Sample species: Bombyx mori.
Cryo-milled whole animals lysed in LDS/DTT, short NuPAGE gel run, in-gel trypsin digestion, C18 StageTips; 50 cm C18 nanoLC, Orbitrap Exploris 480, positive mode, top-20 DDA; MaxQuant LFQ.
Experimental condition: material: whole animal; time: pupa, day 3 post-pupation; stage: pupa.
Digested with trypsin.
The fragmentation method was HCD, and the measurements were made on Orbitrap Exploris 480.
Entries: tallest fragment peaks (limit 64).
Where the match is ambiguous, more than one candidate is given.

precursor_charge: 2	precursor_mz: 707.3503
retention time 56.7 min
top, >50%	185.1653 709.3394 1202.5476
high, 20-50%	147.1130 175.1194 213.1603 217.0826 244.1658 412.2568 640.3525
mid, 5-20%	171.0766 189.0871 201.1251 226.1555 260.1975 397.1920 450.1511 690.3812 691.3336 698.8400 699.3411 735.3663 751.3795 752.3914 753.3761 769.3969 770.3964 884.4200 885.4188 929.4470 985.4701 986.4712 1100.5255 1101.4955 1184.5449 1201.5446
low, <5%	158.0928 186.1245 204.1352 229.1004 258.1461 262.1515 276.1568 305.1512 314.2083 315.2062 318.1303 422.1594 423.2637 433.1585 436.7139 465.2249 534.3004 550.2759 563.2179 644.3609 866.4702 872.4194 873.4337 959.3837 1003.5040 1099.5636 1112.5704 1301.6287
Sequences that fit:
1. LVTDTDEPMPAPK: 0.99
Elemental formula: C61H100N14O22S | Monoisotopic mass: 1412.6857 Da | Precursor error: +0.2 ppm | Cleavages seen: 10 of 12 | Source protein: SUMO-activating enzyme subunit (A0A8R1WL23) | Taxon: Bombyx mori | Precursor neutral mass: 1412.686 Da | Order taken from the database: L1-V2, P8-M9
Identified fragments: 185.1653: a2, 412.2568: y4, 244.1658: y2, 213.1603: b2, 640.3525: y6, 147.1130: y1, 217.0826: internal TD, 1201.5446: y11, 985.4701: y9, 189.0871: internal TD-CO, 699.3411: p-NH3++ M+1, 884.4200: y8, 397.1920: internal PMPA, 201.1251: internal VT, 226.1555: y2-H2O, 769.3969: y7, 698.8400: p-NH3++, 751.3795: y7-H2O, 318.1303: internal TDT, 314.2083: b3, 315.2062: y3, 433.1585: internal TDTD, 229.1004: internal PM